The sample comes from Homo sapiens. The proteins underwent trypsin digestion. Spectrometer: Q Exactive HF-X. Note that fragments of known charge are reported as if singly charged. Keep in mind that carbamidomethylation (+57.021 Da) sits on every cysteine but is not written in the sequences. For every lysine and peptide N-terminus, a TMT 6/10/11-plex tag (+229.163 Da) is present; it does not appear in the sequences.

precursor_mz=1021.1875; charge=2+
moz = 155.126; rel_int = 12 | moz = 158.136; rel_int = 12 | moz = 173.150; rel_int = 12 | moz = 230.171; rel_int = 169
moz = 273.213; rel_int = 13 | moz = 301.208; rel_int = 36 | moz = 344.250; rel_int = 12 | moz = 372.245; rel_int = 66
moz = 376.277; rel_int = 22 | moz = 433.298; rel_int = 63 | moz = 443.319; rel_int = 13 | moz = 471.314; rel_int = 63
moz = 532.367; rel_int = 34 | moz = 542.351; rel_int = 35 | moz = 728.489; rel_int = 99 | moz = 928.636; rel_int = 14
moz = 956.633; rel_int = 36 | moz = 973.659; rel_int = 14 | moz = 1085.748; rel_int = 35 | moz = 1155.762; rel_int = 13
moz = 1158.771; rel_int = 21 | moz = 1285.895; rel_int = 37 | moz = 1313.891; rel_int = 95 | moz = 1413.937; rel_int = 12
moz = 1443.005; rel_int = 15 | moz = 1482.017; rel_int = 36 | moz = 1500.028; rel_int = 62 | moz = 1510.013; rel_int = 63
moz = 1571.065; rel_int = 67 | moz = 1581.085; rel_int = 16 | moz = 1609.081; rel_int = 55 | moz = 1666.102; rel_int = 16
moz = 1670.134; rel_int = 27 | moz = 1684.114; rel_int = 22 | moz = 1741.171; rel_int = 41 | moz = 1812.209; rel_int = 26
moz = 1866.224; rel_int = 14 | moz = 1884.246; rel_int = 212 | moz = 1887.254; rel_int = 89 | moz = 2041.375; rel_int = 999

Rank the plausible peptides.
1. AAVAGKKPVVGK (99%)

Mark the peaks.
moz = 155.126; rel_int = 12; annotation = ? | moz = 158.136; rel_int = 12; annotation = ? | moz = 173.150; rel_int = 12; annotation = ? | moz = 230.171; rel_int = 169; annotation = tag ion
moz = 273.213; rel_int = 13; annotation = a1 | moz = 301.208; rel_int = 36; annotation = b1 | moz = 344.250; rel_int = 12; annotation = a2 | moz = 372.245; rel_int = 66; annotation = b2
moz = 376.277; rel_int = 22; annotation = y1 | moz = 433.298; rel_int = 63; annotation = y2 | moz = 443.319; rel_int = 13; annotation = a3 | moz = 471.314; rel_int = 63; annotation = b3
moz = 532.367; rel_int = 34; annotation = y3 | moz = 542.351; rel_int = 35; annotation = b4 | moz = 728.489; rel_int = 99; annotation = y5 | moz = 928.636; rel_int = 14; annotation = a6
moz = 956.633; rel_int = 36; annotation = b6 | moz = 973.659; rel_int = 14; annotation = ? | moz = 1085.748; rel_int = 35; annotation = y6 | moz = 1155.762; rel_int = 13; annotation = ?
moz = 1158.771; rel_int = 21; annotation = ? | moz = 1285.895; rel_int = 37; annotation = a7 | moz = 1313.891; rel_int = 95; annotation = b7 | moz = 1413.937; rel_int = 12; annotation = ?
moz = 1443.005; rel_int = 15; annotation = y7 | moz = 1482.017; rel_int = 36; annotation = a9 | moz = 1500.028; rel_int = 62; annotation = y8 | moz = 1510.013; rel_int = 63; annotation = b9
moz = 1571.065; rel_int = 67; annotation = y9 | moz = 1581.085; rel_int = 16; annotation = a10 | moz = 1609.081; rel_int = 55; annotation = b10 | moz = 1666.102; rel_int = 16; annotation = b11
moz = 1670.134; rel_int = 27; annotation = y10 | moz = 1684.114; rel_int = 22; annotation = ? | moz = 1741.171; rel_int = 41; annotation = y11 | moz = 1812.209; rel_int = 26; annotation = ?
moz = 1866.224; rel_int = 14; annotation = ? | moz = 1884.246; rel_int = 212; annotation = ? | moz = 1887.254; rel_int = 89; annotation = ? | moz = 2041.375; rel_int = 999; annotation = p

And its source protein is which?
Large ribosomal subunit protein uL4 (RPL4, P36578), residues 369 to 380.

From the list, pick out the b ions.
b1, b2, b3, b4, b6, b7, b9, b10 and b11.

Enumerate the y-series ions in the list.
y1, y2, y3, y5, y6, y7, y8, y9, y10 and y11.